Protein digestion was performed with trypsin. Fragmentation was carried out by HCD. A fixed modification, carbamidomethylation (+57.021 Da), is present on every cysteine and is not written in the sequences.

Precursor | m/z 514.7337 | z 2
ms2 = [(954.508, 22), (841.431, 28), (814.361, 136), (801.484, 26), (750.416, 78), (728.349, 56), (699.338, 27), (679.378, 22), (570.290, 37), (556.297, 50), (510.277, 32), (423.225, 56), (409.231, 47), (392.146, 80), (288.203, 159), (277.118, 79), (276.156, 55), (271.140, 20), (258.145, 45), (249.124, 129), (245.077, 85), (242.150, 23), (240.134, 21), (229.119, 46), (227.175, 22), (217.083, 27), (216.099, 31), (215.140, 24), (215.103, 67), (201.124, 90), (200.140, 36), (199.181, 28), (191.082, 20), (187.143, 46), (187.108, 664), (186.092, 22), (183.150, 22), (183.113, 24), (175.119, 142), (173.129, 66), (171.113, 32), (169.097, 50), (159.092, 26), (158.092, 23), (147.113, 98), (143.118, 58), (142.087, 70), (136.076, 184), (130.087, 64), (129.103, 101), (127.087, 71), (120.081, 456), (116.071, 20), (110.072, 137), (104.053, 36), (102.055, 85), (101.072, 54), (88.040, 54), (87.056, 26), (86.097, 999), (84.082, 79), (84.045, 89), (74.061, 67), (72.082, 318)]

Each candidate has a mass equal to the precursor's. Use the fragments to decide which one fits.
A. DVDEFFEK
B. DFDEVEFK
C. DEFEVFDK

Option A.

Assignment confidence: almost certain
Assigned peaks:
* 147.113 = y(1)
* 276.156 = y(2)
* 423.225 = y(3)
* 570.290 = y(4)
* 699.338 = y(5)
* 814.361 = y(6)
* 215.103 = b(2)
* 129.103 = y(1)-H2O
* 130.087 = y(1)-NH3
* 258.145 = y(2)-H2O
* 88.040 = a(1)
* 187.108 = a(2)
* 392.146 = internal-DEF
* 72.082 = imm(V)
* 84.045 = imm(E-H2O)
* 84.082 = imm(K-NH3)
* 102.055 = imm(E)
* 120.081 = imm(F)